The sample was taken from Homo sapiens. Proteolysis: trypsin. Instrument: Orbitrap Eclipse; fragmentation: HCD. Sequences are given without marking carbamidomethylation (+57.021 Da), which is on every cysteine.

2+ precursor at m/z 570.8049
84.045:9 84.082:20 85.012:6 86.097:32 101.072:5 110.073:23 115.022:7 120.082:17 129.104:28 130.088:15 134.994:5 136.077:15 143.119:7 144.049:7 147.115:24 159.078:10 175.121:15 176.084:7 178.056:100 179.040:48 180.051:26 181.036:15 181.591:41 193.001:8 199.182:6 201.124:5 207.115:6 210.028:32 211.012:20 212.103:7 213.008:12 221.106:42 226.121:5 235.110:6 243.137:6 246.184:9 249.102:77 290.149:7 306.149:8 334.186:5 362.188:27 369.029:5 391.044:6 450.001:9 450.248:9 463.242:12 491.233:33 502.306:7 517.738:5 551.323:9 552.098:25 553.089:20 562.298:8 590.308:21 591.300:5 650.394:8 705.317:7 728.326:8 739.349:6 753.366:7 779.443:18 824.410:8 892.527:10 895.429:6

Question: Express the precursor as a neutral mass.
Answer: 1139.595 Da [(m/z − 1.00728) × 2].

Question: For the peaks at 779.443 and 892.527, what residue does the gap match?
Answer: Observed 113.084, residue mass 113.084, matched to leucine or isoleucine (L/I).

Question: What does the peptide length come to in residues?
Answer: Number of residues: 10.

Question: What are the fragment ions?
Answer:
a1 84.045
imm(K-NH3) 84.082
imm(L/I) 86.097
imm(Q) 101.072
imm(H) 110.073
y1-H2O 129.104
y1-NH3 130.088
imm(Y) 136.077
y1 147.115
a2 221.106
y2 246.184
b2 249.102
int(YAA) 306.149
a3 334.186
b3 362.188
b4 491.233
y5 551.323
parent-NH3^2 562.298
b5 590.308
y6 650.394
b6 753.366
y7 779.443
b7 824.410
y8 892.527
b8 895.429

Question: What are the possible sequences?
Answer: (-17.03)-QHLEVYAAVK
Confidence: confident, 99%
Other candidates: nothing close